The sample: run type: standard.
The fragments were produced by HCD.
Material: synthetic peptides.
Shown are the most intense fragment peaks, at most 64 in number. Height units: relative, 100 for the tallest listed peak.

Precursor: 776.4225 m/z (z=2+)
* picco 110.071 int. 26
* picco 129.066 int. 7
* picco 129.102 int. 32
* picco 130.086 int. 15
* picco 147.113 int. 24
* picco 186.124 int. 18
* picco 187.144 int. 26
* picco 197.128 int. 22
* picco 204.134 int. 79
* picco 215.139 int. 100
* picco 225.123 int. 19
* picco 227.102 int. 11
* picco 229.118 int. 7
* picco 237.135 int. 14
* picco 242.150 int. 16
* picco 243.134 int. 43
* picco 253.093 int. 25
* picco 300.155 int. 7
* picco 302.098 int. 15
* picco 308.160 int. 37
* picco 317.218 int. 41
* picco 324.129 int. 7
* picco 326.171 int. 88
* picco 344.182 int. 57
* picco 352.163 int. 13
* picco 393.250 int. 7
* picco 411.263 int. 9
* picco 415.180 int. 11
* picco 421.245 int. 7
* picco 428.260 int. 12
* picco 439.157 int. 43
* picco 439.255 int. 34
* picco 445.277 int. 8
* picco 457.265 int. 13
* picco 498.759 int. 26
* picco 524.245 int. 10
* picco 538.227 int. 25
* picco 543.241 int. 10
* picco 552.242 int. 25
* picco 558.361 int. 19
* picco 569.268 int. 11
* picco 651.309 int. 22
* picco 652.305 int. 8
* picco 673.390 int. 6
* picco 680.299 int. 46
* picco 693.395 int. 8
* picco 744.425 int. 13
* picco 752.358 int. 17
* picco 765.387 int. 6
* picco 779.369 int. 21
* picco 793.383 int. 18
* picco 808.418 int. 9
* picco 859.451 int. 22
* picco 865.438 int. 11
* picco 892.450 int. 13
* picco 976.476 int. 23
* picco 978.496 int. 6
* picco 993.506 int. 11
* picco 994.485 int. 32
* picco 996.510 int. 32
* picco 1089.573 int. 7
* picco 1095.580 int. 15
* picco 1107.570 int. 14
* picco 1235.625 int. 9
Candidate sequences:
- EITIVHDADLQIGK	secure, 99%
Modifications: none | Molecular formula: C68H114N18O23 | Calculated monoisotopic mass: 1550.8304 Da | Precursor error: +0.0 ppm | Backbone bonds with an ion: 12 of 13 | Order taken from the database: E1-I2
Peak assignments: 147.11 [y1+], 204.13 [y2+], 317.22 [y3+], 445.28 [y4+], 558.36 [y5+], 673.39 [y6+], 744.43 [y7+], 859.45 [y8+], 996.51 [y9+], 498.76 [y9++], 1095.58 [y10+], 243.13 [b2+], 344.18 [b3+], 457.27 [b4+], 693.40 [b6+], 808.42 [b7+], 994.49 [b9+], 1107.57 [b10+], 1235.63 [b11+], 129.10 [y1-H2O+], 130.09 [y1-NH3+], 186.12 [y2-H2O+], 978.50 [y9-H2O+], 225.12 [b2-H2O+], 326.17 [b3-H2O+], 439.26 [b4-H2O+], 976.48 [b9-H2O+], 215.14 [a2+], 229.12 [internal DL], 237.14 [internal VH], 242.15 [internal LQ], 253.09 [internal HD], 300.16 [internal ADL], 302.10 [internal DAD], 324.13 [internal HDA], 352.16 [internal VHD], 415.18 [internal DADL], 439.16 [internal HDAD], 110.07 [imm(H)]